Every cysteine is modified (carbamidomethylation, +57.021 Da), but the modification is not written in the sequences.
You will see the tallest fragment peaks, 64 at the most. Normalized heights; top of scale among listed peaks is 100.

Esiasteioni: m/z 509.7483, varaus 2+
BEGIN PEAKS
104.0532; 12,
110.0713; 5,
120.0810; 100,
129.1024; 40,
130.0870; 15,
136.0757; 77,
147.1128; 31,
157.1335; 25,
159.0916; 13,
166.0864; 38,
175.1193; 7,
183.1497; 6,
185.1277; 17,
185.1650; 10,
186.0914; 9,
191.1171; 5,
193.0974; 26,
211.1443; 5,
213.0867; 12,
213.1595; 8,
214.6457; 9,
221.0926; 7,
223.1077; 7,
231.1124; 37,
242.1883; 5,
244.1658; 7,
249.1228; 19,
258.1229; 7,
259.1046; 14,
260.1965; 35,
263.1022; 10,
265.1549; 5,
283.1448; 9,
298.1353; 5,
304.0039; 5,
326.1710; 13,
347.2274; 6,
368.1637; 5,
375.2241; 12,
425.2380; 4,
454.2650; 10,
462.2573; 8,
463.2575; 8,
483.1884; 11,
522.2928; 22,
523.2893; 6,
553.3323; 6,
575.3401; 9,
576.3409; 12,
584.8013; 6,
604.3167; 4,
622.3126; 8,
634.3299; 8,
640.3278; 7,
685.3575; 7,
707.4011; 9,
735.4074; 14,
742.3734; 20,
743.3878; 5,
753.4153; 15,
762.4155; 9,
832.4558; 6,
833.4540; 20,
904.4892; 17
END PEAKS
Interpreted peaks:
147.1128	y1 +K
260.1965	y2 +I
375.2241	y3 +D
522.2928	y4 +F
685.3575	y5 +Y
742.3734	y6 +G
129.1024	y1-H2O
130.0870	y1-NH3
242.1883	y2-H2O
259.1046	b2-H2O
249.1228	a2
368.1637	internal FGY
483.1884	internal GYFD
120.0810	Imm-F
136.0757	Imm-Y
Leading candidate: EFGYFDIK [99%]
Calculated monoisotopic mass: 1017.4807 Da | Error: +1.3 ppm | Matched intensity: 45% | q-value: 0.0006 | Observed mass: 1017.482 Da
Another precursor seems to contribute: IAAWIDSLK [z=2] - b2 185.1277, y3 347.2274, y4 462.2573, y5 575.3401, y7 832.4558

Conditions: The sample was obtained from Helicobacter cinaedi CCUG 18818 = ATCC BAA-847. Sample details: strain: ATCC BAA-847. Digest: trypsin. Data acquired on Q Exactive HF.